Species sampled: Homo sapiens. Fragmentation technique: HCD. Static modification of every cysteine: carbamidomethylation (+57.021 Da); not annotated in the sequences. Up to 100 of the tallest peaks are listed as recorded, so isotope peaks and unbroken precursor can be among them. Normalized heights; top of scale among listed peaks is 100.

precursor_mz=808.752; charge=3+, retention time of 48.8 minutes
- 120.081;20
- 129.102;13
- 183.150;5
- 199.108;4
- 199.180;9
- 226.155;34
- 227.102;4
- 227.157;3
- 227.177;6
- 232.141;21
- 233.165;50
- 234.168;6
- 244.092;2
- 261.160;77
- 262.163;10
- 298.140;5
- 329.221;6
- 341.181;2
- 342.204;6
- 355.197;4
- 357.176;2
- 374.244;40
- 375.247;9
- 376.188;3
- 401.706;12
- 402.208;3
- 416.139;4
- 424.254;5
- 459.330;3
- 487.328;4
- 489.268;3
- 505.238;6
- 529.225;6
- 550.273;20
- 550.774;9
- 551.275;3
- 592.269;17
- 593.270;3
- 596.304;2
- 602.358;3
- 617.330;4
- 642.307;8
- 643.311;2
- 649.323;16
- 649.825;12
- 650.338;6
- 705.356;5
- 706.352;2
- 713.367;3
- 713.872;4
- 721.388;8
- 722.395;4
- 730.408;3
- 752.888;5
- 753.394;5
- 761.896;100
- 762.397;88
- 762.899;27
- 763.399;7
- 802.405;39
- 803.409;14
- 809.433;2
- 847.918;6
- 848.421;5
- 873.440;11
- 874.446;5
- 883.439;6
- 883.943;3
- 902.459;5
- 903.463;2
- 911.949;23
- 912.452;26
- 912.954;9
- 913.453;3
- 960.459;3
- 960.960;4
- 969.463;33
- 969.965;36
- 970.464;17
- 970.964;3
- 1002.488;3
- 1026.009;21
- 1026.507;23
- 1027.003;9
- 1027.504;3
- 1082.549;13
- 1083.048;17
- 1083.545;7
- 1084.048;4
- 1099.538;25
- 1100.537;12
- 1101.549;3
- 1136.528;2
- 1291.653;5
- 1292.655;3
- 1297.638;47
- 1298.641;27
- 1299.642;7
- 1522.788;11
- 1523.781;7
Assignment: FLLLDGAGDPKPTPEAPISSADGR [0.99]
Modified residues: none | Theoretical neutral mass: 2423.2333 Da | Bond coverage: 17 of 23 | From protein: Putative uncharacterized protein LINC02875 (LINC02875, Q86X59) | Protein positions: 127-150 | Species: Homo sapiens | Observed mass: 2423.234 Da | Order taken from the database: F1-L2, G8-D9, P12-T13, S20-D22, G23-R24
Fragment annotation: 232.141 is y2 +GR, 505.238 is y5 +SAD, 592.269 is y6 +S, 705.356 is y7 +I, 802.405 is y8 +P, 401.706 is y8²⁺, 873.440 is y9 +A, 1002.488 is y10 +E, 1099.538 is y11 +P, 550.273 is y11²⁺, 1297.638 is y13 +PT, 649.323 is y13²⁺, 713.367 is y14²⁺ +K, 1522.788 is y15 +P, 761.896 is y15²⁺, 847.918 is y17²⁺ +GD, 883.439 is y18²⁺ +A, 911.949 is y19²⁺ +G, 969.463 is y20²⁺ +D, 1026.009 is y21²⁺ +L, 1082.549 is y22²⁺ +L, 261.160 is b2 +FL, 374.244 is b3 +L, 487.328 is b4 +L, 602.358 is b5 +D, 730.408 is b7 +GA, 902.459 is b9 +GD, 752.888 is y15-H2O²⁺, 960.459 is y20-H2O²⁺, 960.960 is y20-NH3²⁺, 233.165 is a2, 459.330 is a4, 199.108 is int(PT), 199.180 is int(LL-CO), 226.155 is int(PK), 227.102 is int(PE), 227.177 is int(LL), 244.092 is int(DGA), 298.140 is int(PEA), 341.181 is int(DPK), 342.204 is int(LLD), 357.176 is int(LDGA), 424.254 is int(PKPT), 120.081 is immonium F, 227.157 is int(PK) 13C, 234.168 is a2 13C, 262.163 is b2 13C, 375.247 is b3 13C, 402.208 is y8²⁺ 13C, 550.774 is y11²⁺ 13C, 551.275 is y11²⁺ 13C2, 593.270 is y6 13C, 649.825 is y13²⁺ 13C, 713.872 is y14²⁺ 13C, 753.394 is y15-H2O²⁺ 13C, 762.397 is y15²⁺ 13C, 762.899 is y15²⁺ 13C2, 763.399 is y15²⁺ 13C3, 803.409 is y8 13C, 848.421 is y17²⁺ 13C, 874.446 is y9 13C, 883.943 is y18²⁺ 13C, 903.463 is b9 13C, 912.452 is y19²⁺ 13C, 912.954 is y19²⁺ 13C2, 913.453 is y19²⁺ 13C3, 969.965 is y20²⁺ 13C, 970.464 is y20²⁺ 13C2, 970.964 is y20²⁺ 13C3, 1026.507 is y21²⁺ 13C, 1027.003 is y21²⁺ 13C2, 1027.504 is y21²⁺ 13C3, 1083.048 is y22²⁺ 13C, 1083.545 is y22²⁺ 13C2, 1084.048 is y22²⁺ 13C3, 1100.537 is y11 13C, 1101.549 is y11 13C2, 1298.641 is y13 13C, 1299.642 is y13 13C2, 1523.781 is y15 13C